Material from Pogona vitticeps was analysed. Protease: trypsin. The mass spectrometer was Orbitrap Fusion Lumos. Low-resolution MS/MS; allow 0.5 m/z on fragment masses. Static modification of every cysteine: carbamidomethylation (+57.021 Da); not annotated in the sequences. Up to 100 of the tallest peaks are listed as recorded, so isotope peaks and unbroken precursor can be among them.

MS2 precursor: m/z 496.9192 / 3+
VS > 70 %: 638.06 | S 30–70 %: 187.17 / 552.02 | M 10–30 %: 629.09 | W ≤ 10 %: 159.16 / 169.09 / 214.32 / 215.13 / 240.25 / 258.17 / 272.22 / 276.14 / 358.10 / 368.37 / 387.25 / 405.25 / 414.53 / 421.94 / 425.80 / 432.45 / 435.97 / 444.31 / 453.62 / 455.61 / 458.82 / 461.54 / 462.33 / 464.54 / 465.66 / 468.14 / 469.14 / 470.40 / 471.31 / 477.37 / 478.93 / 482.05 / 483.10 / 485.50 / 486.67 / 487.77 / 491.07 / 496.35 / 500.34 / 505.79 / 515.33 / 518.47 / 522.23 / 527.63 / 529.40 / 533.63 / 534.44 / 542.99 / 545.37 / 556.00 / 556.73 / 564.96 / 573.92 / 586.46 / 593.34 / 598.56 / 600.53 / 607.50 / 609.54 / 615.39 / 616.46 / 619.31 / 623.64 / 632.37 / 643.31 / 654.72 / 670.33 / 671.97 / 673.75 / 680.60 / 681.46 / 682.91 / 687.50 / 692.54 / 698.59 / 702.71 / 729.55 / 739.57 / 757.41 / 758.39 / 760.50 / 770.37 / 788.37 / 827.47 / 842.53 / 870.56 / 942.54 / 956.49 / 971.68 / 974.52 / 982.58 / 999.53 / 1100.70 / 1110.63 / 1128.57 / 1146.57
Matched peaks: y2 (276.14), y8^2 (552.02), y9^2 (609.54), y10^2 (638.06), y10^3 (425.80), y11^2 (687.50), b2 (215.13), y2-18 (258.17), y10-18^2 (629.09), a2 (187.17), p-18^3 (491.07)
Top hit: DVGDWRKNIEEK, probability 99%
PTMs: none
Molecular formula: C64H101N19O22
Error: -0.7 ppm
Cleavages seen: 5 of 11
Source protein: Troponin I, fast skeletal muscle (TNNI2, A0ABM5F8N1)
Location: 179-190
Species: Pogona vitticeps
Order taken from the database: W5-E10, E11-K12